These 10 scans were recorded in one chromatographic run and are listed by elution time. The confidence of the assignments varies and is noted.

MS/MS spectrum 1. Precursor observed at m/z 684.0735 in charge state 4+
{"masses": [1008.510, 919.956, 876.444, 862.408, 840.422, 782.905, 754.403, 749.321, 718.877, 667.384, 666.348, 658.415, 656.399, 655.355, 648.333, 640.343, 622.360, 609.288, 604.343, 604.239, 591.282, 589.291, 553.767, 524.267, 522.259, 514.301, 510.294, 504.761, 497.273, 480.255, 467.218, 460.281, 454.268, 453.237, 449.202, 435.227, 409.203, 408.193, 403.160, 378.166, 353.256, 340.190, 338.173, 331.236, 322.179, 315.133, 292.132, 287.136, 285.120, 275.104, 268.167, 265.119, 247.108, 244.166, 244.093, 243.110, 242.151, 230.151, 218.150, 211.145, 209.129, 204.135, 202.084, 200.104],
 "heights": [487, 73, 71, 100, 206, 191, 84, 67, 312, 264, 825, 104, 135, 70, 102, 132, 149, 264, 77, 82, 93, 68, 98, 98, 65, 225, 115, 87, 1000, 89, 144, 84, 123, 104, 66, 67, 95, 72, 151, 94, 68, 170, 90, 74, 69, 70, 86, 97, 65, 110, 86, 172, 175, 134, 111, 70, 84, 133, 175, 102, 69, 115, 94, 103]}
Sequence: EYQNSTGNSADGAAGATKPNEAHEAIK at M+2
Conf.: probable
Modified residues: none
Calculated mass: 2730.2481 Da
Explained intensity: 25%
Bond coverage: 7 of 26
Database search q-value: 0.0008
Protein match: U3 small nucleolar ribonucleoprotein protein MPP10 (CELE_Y75B8A.7, Q9XW58)
Measured neutral mass: 2732.265 Da (M+2 peak)
Matched peaks: 200.104 = internal GAA; 244.093 = internal ADG; 265.119 = a2; 275.104 = b2-H2O; 315.133 = internal NEA; 331.236 = y3; 403.160 = b3-H2O; 460.281 = y4; 504.761 = y9(2+); 604.239 = b5-H2O; 718.877 = y14(2+); 754.403 = y15(2+); 782.905 = y16(2+); 840.422 = y17(2+); 1008.510 = y9

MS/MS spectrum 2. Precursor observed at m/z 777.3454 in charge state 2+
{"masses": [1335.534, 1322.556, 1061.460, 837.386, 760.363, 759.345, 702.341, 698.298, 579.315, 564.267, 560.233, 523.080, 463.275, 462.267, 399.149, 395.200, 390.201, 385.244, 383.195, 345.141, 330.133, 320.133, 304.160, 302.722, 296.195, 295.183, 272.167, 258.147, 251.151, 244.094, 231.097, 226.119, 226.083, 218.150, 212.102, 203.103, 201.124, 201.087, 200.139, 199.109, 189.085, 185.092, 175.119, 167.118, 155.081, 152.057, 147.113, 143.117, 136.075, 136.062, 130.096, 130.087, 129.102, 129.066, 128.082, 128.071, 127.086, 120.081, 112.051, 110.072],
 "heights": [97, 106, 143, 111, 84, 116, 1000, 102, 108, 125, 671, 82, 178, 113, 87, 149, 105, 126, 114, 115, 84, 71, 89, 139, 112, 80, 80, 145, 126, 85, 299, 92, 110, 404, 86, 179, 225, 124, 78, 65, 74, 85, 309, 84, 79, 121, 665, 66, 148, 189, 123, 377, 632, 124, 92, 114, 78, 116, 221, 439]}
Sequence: TENFSHC[Carbamidomethyl]LSSGDAK at M+1
Conf.: secure
Modified residues: carbamidomethylation on C7
Calculated mass: 1551.6624 Da
Explained intensity: 42%
Bond coverage: 8 of 13
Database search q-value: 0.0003
Protein match: Chromatin-remodeling complex ATPase chain isw-1 (isw-1, P41877)
Measured neutral mass: 1552.676 Da (M+1 peak)
Matched peaks: 110.072 = H immonium; 120.081 = F immonium; 129.102 = y1-H2O; 130.087 = y1-NH3; 147.113 = y1; 200.139 = y2-H2O; 201.124 = y2-NH3; 203.103 = a2; 218.150 = y2; 231.097 = b2; 244.094 = internal GDA; 345.141 = b3; 390.201 = y4; 564.267 = y6; 698.298 = b6-H2O; 837.386 = y8; 1061.460 = y10; 1322.556 = y12; 1335.534 = b12

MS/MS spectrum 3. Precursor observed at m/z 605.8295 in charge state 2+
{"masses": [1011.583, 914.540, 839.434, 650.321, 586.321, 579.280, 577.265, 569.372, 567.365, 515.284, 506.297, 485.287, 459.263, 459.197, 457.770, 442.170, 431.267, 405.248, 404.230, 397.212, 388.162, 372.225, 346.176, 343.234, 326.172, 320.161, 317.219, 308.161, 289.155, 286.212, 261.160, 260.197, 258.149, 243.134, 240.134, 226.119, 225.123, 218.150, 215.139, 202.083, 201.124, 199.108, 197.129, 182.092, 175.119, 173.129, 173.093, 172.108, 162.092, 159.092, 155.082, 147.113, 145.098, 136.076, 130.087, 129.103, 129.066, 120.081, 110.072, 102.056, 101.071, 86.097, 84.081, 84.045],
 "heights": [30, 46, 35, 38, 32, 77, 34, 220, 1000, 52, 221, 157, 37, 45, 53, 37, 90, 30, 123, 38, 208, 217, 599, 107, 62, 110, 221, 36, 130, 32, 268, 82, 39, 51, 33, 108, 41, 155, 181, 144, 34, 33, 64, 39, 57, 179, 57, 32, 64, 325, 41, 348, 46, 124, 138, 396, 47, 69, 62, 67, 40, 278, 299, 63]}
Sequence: unidentified
Measured neutral mass: 1209.644 Da

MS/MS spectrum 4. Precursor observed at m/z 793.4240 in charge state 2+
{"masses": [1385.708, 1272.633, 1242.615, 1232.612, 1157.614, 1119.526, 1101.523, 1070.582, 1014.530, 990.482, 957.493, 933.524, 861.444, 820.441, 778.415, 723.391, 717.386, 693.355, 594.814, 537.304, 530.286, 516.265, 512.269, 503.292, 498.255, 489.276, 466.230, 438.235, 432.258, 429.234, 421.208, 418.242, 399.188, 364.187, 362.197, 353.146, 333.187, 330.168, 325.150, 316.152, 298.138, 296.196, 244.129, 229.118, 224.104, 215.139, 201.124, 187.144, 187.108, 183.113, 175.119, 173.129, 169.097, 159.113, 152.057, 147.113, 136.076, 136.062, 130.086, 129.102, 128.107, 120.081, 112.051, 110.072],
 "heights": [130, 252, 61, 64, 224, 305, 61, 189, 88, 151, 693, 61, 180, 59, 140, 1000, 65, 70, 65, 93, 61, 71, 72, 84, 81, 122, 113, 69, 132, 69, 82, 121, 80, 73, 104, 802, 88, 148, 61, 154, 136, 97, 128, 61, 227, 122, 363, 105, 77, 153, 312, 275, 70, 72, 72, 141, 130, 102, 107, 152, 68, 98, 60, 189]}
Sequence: VTLDSLYAPHAGK[Carboxymethyl]R
Conf.: favoured
Measured neutral mass: 1584.833 Da
Matched peaks: 110.072 = H immonium; 136.076 = Y immonium; 169.097 = internal AP; 173.129 = a2; 175.119 = y1; 183.113 = b2-H2O; 187.144 = internal TL-CO; 201.124 = b2; 215.139 = internal TL; 229.118 = internal LD; 244.129 = internal GK[Carboxymethyl]; 296.196 = b3-H2O; 298.138 = internal LDS-H2O; 316.152 = internal LDS; 330.168 = internal TLD; 364.187 = internal SLY; 418.242 = y3; 429.234 = b4; 489.276 = y4; 498.255 = b5-H2O; 516.265 = b5; 693.355 = y12(2+); 723.391 = y6; 957.493 = y8; 1070.582 = y9; 1157.614 = y10; 1272.633 = y11; 1385.708 = y12

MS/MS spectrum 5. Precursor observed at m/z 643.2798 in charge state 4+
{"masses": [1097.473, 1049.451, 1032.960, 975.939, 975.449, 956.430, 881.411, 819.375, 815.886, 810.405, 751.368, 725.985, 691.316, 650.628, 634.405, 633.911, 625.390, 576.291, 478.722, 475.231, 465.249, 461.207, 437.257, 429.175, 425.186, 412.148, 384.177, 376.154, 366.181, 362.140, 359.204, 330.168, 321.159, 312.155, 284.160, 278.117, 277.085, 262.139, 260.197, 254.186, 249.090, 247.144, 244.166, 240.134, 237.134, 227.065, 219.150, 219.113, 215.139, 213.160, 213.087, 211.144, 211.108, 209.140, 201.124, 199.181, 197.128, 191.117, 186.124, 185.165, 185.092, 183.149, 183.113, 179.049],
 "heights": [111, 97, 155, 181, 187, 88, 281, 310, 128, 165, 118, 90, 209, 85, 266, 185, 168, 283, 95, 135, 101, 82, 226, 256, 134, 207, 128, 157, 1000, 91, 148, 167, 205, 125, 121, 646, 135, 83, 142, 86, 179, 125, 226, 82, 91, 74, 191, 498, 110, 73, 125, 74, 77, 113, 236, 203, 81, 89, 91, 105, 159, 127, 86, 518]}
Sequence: M[Oxidation]EVEDGMMEFREIHQDTWNR at M+1
Conf.: secure
Modified residues: oxidation on M1
Calculated mass: 2568.0832 Da
Explained intensity: 25%
Bond coverage: 11 of 19
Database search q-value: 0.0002
Protein match: Nematode cuticle collagen N-terminal domain-containing protein (col-140, Q19813)
Measured neutral mass: 2569.090 Da (M+1 peak)
Matched peaks: 213.087 = b2-CH4SO; 249.090 = a2; 277.085 = b2; 312.155 = b3-CH4SO; 376.154 = b3; 478.722 = y7(2+); 576.291 = y4; 650.628 = y15(3+); 691.316 = y5; 751.368 = y11(2+); 815.886 = y12(2+); 819.375 = y6; 881.411 = y13(2+); 956.430 = y7; 975.449 = y15(2+); 1032.960 = y16(2+); 1097.473 = y17(2+)

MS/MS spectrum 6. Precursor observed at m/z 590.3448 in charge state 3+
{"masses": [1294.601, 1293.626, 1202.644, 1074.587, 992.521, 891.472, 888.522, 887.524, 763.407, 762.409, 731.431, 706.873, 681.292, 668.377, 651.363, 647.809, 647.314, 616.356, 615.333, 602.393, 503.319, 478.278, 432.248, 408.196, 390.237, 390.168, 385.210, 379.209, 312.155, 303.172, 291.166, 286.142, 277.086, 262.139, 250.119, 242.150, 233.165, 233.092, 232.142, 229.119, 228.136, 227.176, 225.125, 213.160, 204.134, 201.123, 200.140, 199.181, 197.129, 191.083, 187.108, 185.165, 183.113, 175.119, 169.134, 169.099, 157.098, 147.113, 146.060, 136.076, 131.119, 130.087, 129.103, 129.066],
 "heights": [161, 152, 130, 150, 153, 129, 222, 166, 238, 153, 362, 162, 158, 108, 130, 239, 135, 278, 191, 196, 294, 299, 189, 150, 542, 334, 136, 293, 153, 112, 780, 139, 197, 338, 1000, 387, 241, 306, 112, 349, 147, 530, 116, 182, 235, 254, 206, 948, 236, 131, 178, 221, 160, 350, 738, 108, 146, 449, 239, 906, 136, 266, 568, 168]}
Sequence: LLLQVQDASK[Carbamidomethyl]AIAVDK
Conf.: favoured
Measured neutral mass: 1768.013 Da
Matched peaks: 129.103 = y1-H2O; 130.087 = y1-NH3; 147.113 = y1; 199.181 = a2; 227.176 = b2; 262.139 = y2; 286.142 = internal AVD; 432.248 = y4; 616.356 = y6; 651.363 = y12(2+); 706.873 = y13-NH3(2+); 763.407 = y14-NH3(2+); 888.522 = y8; 1074.587 = y10; 1202.644 = y11

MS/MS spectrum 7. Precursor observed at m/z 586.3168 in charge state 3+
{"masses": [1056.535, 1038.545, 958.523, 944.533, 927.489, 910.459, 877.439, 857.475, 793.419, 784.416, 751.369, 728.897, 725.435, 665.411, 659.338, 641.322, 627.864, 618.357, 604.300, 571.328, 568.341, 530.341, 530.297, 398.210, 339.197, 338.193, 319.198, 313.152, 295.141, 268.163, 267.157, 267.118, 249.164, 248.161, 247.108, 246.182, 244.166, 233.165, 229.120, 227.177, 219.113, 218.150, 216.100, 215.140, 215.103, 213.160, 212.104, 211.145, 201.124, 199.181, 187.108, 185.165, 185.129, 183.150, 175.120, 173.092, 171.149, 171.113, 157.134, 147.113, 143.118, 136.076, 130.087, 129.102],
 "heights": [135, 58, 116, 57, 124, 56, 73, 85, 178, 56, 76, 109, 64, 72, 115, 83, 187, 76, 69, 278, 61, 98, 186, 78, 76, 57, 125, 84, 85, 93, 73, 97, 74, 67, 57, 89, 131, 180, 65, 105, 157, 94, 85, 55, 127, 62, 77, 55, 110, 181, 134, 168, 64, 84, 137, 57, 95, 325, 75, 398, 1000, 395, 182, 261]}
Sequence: GLESDLRNLVEPNTAK at M+1
Conf.: secure
Modified residues: none
Calculated mass: 1754.9163 Da
Explained intensity: 52%
Bond coverage: 9 of 15
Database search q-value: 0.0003
Protein match: Brix domain-containing protein (lpd-6, O44991)
Measured neutral mass: 1755.929 Da (M+1 peak)
Matched peaks: 129.102 = y1-H2O; 130.087 = y1-NH3; 143.118 = a2; 147.113 = y1; 171.113 = b2; 173.092 = internal TA; 185.165 = internal LV-CO; 201.124 = y2-NH3; 212.104 = internal PN; 213.160 = internal LV; 216.100 = internal NT; 218.150 = y2; 229.120 = internal DL; 295.141 = internal PNT-H2O; 313.152 = internal PNT; 319.198 = y3; 530.297 = y5; 571.328 = y10(2+); 627.864 = y11(2+); 641.322 = y6-H2O; 659.338 = y6; 728.897 = y13(2+); 784.416 = y14-H2O(2+); 793.419 = y14(2+)

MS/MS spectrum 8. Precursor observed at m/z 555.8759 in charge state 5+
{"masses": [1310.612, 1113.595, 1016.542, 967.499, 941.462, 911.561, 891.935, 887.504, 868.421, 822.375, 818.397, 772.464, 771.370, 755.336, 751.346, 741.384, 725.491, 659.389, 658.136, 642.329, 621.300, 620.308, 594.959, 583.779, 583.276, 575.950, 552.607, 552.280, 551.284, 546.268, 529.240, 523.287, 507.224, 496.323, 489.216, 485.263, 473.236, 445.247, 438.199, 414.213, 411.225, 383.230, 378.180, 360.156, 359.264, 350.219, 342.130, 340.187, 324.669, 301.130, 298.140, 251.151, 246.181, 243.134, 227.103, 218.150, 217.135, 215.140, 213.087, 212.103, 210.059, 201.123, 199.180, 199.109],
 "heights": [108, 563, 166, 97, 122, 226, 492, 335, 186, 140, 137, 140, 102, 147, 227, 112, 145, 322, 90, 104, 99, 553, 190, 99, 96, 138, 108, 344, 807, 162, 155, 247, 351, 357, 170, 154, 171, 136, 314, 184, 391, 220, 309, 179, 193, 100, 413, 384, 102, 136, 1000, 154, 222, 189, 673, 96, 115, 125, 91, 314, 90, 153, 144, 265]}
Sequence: FPDIPIHVHTHDTSGAGVAAMLEC[Carbamidomethyl]AK at M+1
Conf.: probable
Modified residues: carbamidomethylation on C24
Calculated mass: 2773.3316 Da
Explained intensity: 27%
Bond coverage: 12 of 25
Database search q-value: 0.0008
Protein match: Pyruvate carboxylase 1 (pyc-1, O17732)
Measured neutral mass: 2774.343 Da (M+1 peak)
Matched peaks: 201.123 = y2-NH3; 217.135 = a2; 218.150 = y2; 350.219 = internal IHV; 360.156 = b3; 378.180 = y3; 445.247 = a4; 473.236 = b4; 489.216 = y4-H2O; 507.224 = y4; 552.280 = b15(3+); 575.950 = b16(3+); 594.959 = b17(3+); 620.308 = y5; 751.346 = y6; 822.375 = y7; 891.935 = b17(2+); 941.462 = b18(2+)

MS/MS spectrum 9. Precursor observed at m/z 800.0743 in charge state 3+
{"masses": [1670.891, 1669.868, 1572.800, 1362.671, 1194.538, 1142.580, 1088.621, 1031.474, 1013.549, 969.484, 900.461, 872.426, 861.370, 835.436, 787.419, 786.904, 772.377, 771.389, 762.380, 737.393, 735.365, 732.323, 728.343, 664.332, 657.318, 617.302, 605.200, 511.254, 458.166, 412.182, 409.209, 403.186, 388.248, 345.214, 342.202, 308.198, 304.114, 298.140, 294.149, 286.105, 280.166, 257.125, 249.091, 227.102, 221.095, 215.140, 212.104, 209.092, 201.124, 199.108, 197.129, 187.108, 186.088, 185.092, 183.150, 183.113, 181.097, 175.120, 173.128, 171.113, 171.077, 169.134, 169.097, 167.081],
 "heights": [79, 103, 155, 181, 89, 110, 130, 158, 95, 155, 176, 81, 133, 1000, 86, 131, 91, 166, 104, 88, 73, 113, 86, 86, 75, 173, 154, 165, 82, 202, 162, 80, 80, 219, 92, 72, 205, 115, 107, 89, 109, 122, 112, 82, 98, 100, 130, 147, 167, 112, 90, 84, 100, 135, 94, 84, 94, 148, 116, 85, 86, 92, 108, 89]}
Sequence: EPVTSDVPPIGYEIYYVRGDK at M+1
Conf.: probable
Modified residues: none
Calculated mass: 2396.1900 Da
Explained intensity: 36%
Bond coverage: 8 of 20
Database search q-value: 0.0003
Protein match: Mesocentin (dig-1, Q09165)
Measured neutral mass: 2397.201 Da (M+1 peak)
Matched peaks: 199.108 = a2; 209.092 = b2-H2O; 227.102 = b2; 286.105 = internal TSD-H2O; 304.114 = internal TSD; 308.198 = internal PPI; 409.209 = b4-H2O; 728.343 = b7; 737.393 = y6; 786.904 = y13(2+); 835.436 = y14(2+); 900.461 = y7; 1013.549 = y8; 1142.580 = y9; 1362.671 = y11; 1572.800 = y13; 1669.868 = y14

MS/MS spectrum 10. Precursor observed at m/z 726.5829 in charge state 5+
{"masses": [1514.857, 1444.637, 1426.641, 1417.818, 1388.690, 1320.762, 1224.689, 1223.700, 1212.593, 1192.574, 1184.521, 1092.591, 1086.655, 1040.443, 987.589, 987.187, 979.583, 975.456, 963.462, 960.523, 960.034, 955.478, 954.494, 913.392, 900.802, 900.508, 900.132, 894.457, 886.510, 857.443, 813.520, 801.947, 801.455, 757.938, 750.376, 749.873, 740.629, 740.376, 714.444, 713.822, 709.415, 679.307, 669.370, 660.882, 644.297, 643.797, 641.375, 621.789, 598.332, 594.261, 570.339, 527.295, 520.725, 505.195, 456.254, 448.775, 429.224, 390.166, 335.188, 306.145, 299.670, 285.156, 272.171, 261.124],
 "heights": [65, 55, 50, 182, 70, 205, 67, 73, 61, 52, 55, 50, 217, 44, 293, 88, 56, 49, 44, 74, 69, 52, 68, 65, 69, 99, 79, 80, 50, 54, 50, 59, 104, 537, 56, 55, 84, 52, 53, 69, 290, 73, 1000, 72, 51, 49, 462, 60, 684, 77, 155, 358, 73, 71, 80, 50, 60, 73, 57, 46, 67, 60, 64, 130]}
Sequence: REAVAAAPYEDAQAHQFVASPPPHVSSGLIELIR at M+2
Conf.: secure
Modified residues: none
Calculated mass: 3625.8641 Da
Explained intensity: 72%
Bond coverage: 17 of 33
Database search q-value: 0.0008
Protein match: DUF4476 domain-containing protein (CELE_R148.3, Q8ITY8)
Measured neutral mass: 3627.878 Da (M+2 peak)
Matched peaks: 261.124 = internal PY; 299.670 = b6(2+); 335.188 = b7(2+); 390.166 = internal PYE; 429.224 = internal PPPH; 456.254 = b4; 505.195 = internal PYED; 527.295 = b5; 570.339 = a6; 598.332 = b6; 641.375 = a7; 660.882 = y12(2+); 669.370 = b7; 709.415 = y13(2+); 757.938 = y14(2+); 801.455 = y15(2+); 813.520 = y7; 886.510 = y17(2+); 900.132 = y25(3+); 954.494 = y26(3+); 960.034 = y18(2+); 987.589 = y9; 1086.655 = y10; 1092.591 = y20(2+); 1223.700 = y11; 1320.762 = y12; 1417.818 = y13; 1514.857 = y14

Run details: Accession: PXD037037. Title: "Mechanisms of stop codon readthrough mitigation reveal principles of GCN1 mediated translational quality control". Species listed for the study: Caenorhabditis elegans and Homo sapiens. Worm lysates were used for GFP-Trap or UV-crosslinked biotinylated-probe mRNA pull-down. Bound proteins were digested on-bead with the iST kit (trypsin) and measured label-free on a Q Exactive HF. Cleavage enzyme: trypsin. For these measurements the instrument was Q Exactive HF and fragmentation was done by HCD.